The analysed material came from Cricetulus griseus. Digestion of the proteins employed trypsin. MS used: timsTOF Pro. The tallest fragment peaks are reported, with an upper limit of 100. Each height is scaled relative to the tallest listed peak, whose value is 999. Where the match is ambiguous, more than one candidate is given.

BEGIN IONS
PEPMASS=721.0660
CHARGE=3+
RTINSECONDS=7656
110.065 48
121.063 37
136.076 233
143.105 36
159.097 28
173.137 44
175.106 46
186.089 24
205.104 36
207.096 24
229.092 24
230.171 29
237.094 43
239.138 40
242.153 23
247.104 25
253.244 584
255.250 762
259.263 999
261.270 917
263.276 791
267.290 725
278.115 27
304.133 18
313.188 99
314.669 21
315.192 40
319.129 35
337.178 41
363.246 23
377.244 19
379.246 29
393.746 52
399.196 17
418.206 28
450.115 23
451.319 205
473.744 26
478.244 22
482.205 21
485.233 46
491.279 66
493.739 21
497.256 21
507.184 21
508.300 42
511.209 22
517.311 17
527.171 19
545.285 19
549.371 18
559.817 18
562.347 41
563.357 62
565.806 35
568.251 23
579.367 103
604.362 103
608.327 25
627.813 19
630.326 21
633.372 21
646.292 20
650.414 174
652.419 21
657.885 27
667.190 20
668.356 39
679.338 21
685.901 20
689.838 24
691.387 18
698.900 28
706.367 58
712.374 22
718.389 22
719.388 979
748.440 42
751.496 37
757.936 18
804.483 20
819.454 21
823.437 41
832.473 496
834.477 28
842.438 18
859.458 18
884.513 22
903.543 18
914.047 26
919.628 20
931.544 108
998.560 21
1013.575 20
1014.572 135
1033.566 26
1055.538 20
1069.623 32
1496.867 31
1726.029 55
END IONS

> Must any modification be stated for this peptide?
Yes: a TMTpro tag on the N-terminus and a TMTpro tag on K14.

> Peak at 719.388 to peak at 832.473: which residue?
That is a gap of 113.085, so it matches leucine or isoleucine (L/I) (residue mass 113.084).

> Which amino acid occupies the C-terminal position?
Lysine (K).

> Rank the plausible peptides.
[TMTpro]-ADLDIVTMNYAAQK[TMTpro] - 0.99

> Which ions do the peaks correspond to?
136.076 imm(Y)
451.319 y1
491.279 b2
562.347 y2-NH3
604.362 b3
650.414 y3
719.388 b4
804.483 a5
832.473 b5
884.513 y5
903.543 a6
931.544 b6
998.560 y6
1014.572 b7-H2O